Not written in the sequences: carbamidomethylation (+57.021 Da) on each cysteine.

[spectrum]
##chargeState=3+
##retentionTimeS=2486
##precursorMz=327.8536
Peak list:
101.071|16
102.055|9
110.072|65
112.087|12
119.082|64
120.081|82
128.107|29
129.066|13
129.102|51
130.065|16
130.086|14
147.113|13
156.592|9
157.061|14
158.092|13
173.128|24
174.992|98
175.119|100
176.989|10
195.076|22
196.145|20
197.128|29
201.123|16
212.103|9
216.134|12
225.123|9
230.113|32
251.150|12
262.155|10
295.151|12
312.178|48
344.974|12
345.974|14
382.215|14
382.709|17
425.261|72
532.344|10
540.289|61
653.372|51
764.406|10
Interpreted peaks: 175.119 [y1 +R], 312.178 [y2 +H], 156.592 [y2++], 425.261 [y3 +L], 540.289 [y4 +D], 653.372 [y5 +L], 201.123 [b2 +VT], 158.092 [y1-NH3], 295.151 [y2-NH3], 764.406 [y6-NH3], 382.215 [y6-H2O++], 382.709 [y6-NH3++], 173.128 [a2], 212.103 [internal TQ-H2O], 230.113 [internal TQ], 251.150 [internal LH], 101.071 [immonium Q], 110.072 [immonium H], 112.087 [immonium R-NH3]
Assignment: VTQLDLHR (very high, 99%)
Modified residues: none
Matched intensity: 52%
Cleavages seen: 6 of 7
Precursor neutral mass: 980.539 Da

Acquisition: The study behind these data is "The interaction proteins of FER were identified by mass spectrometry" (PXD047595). Sample species: Arabidopsis thaliana. Sample details: genotype: FER-GFP transgenic; treatment: FER-GFP pull-down. The sample was digested using trypsin. Instrument: Q Exactive Plus; fragmentation: HCD.